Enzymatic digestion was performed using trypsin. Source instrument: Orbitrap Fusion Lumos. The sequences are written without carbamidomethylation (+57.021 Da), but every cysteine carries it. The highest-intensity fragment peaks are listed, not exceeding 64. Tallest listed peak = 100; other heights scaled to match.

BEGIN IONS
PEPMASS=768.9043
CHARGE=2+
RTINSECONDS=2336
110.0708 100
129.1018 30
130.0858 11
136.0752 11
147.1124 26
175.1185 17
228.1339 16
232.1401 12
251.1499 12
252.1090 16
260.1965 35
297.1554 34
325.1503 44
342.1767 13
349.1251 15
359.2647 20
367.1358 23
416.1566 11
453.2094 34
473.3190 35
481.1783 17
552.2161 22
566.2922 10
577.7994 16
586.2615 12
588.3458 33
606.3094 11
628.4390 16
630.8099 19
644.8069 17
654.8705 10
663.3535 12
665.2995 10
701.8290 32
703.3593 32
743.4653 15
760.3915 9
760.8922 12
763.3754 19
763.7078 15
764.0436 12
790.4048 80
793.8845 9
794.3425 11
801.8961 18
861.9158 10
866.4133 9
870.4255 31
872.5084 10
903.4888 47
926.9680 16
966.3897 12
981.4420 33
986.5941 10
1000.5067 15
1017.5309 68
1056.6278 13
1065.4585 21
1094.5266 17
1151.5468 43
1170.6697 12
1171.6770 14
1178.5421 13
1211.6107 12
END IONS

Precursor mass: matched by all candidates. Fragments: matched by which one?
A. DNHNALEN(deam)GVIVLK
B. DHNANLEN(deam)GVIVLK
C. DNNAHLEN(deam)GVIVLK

Answer: A
b and y ions matched to peaks: 16 for A, 14 for B and 12 for C.

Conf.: confident
Assigned peaks: imm H (110.0708); y1-H2O (129.1018); y1-NH3 (130.0858); y1 (147.1124); y2 (260.1965); b3-H2O (349.1251); y3 (359.2647); b3 (367.1358); b4 (481.1783); b5 (552.2161); y6 (628.4390); b6 (665.2995); y7 (743.4653); precursor-NH3^2 (760.3915); precursor-NH3^2+i (760.8922); b7 (794.3425); y8 (872.5084); b9 (966.3897); y10 (1056.6278); b10 (1065.4585); y11 (1170.6697); y11+i (1171.6770); b11 (1178.5421)